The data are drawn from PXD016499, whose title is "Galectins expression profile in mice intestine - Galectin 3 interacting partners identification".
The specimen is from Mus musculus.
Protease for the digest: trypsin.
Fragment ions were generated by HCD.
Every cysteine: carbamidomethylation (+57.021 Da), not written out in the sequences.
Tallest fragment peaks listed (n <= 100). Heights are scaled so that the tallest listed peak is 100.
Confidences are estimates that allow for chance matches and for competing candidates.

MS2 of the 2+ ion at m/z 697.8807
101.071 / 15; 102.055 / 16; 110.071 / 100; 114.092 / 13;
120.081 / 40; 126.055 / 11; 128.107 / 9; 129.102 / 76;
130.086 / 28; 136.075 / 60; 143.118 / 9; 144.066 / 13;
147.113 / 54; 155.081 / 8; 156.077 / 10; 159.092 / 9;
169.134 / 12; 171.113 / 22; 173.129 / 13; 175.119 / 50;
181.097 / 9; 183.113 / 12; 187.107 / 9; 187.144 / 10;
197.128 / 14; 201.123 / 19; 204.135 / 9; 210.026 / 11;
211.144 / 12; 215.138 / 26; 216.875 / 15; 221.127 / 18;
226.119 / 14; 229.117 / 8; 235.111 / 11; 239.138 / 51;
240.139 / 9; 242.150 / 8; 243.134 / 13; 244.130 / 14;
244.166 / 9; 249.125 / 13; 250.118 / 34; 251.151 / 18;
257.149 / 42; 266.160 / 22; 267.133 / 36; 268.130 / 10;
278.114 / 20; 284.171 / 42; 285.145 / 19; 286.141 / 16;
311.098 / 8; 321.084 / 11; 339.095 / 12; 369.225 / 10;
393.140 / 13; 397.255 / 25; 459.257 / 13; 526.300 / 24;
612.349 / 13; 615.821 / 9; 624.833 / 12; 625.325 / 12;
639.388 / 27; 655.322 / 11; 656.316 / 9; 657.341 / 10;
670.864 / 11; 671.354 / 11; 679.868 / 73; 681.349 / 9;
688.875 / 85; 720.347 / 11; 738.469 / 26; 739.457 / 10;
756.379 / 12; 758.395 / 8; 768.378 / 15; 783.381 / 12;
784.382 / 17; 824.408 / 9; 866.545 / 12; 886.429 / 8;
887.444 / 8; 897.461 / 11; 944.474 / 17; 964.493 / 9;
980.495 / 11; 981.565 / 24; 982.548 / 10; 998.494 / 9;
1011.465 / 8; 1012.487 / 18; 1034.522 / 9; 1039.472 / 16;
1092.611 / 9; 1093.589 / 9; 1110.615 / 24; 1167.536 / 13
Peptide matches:
1. [+42.0106]-ELEDKVIELHK (prob. 0.50)
Assigned peaks: 147.113 [y1]; 284.171 [y2]; 397.255 [y3]; 526.300 [y4]; 639.388 [y5]; 866.545 [y7]; 981.565 [y8]; 1110.615 [y9]; 612.349 [y10 2+]; 285.145 [b2]; 756.379 [b6]; 998.494 [b8]; 624.833 [b10 2+]; 129.102 [y1-H2O]; 130.086 [y1-NH3]; 266.160 [y2-H2O]; 1092.611 [y9-H2O]; 267.133 [b2-H2O]; 980.495 [b8-H2O]; 1093.589 [b9-H2O]; 615.821 [b10-H2O 2+]; 144.066 [a1]; 257.149 [a2]; 688.875 [parent-H2O 2+]; 102.055 [imm E]; 110.071 [imm H]